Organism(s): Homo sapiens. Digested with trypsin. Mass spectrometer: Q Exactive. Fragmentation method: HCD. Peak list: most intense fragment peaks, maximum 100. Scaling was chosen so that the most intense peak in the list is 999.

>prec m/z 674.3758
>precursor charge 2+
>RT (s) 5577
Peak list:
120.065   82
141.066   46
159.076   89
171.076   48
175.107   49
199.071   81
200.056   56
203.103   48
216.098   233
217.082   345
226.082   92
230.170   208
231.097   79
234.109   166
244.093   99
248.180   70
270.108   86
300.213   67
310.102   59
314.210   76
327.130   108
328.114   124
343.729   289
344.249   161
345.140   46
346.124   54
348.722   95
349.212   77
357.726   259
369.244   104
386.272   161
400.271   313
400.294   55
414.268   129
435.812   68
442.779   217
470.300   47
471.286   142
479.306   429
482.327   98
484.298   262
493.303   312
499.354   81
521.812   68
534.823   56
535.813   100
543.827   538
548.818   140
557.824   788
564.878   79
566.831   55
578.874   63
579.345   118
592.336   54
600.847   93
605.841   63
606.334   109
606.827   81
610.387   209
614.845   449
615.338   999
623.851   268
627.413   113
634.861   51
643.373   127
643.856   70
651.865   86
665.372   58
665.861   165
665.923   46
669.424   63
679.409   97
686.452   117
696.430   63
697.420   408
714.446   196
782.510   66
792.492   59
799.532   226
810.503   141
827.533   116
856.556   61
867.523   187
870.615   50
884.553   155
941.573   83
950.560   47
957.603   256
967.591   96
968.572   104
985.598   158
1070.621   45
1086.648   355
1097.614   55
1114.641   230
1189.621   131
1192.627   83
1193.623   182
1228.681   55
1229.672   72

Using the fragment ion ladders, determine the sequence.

Neutral precursor mass: 1346.737 Da, from m/z 674.3758 at charge 2+.

Here is the b series, read from the N-terminus and starting from a proton (1.007):
b1 386.272: +385.265 = R with the terminal +229.16
b2 499.354: +113.082 = L/I
b3 627.413: +128.059 = Q
b4 714.446: +87.033 = S
b5 827.533: +113.087 = L/I
b6 884.553: +57.020 = G
b7 985.598: +101.045 = T
b8 1114.641: +129.043 = E
b9 1228.681: +114.040 = N
MH+ - H2O - last b ion: 101.05 = T

We match the spectrum to [+229.1629]-RLQSIGTENT, calculated mass 1346.736 Da. These steps cannot tell L from I.

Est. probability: 99%
What each peak is: 120.065 is y1, 141.066 is int. GT-H2O, 159.076 is int. GT, 203.103 is int. TE-CO, 216.098 is y2-H2O, 217.082 is y2-NH3, 226.082 is int. EN-H2O, 230.170 is intact tag, 231.097 is int. TE, 234.109 is y2, 244.093 is int. EN, 345.140 is y3-H2O, 346.124 is y3-NH3, 386.272 is b1, 414.268 is b5^2+, 442.779 is b6^2+, 482.327 is b2-NH3, 484.298 is b7-H2O^2+, 493.303 is b7^2+, 499.354 is b2, 548.818 is b8-H2O^2+, 557.824 is b8^2+, 605.841 is b9-H2O^2+, 606.334 is b9-NH3^2+, 610.387 is b3-NH3, 614.845 is b9^2+, 627.413 is b3, 665.372 is parent-H2O^2+, 665.861 is parent-NH3^2+, 686.452 is a4, 696.430 is b4-H2O, 697.420 is b4-NH3, 714.446 is b4, 799.532 is a5, 810.503 is b5-NH3, 827.533 is b5, 856.556 is a6, 867.523 is b6-NH3, 884.553 is b6, 957.603 is a7, 967.591 is b7-H2O, 968.572 is b7-NH3, 985.598 is b7, 1086.648 is a8, 1097.614 is b8-NH3, 1114.641 is b8, 1228.681 is b9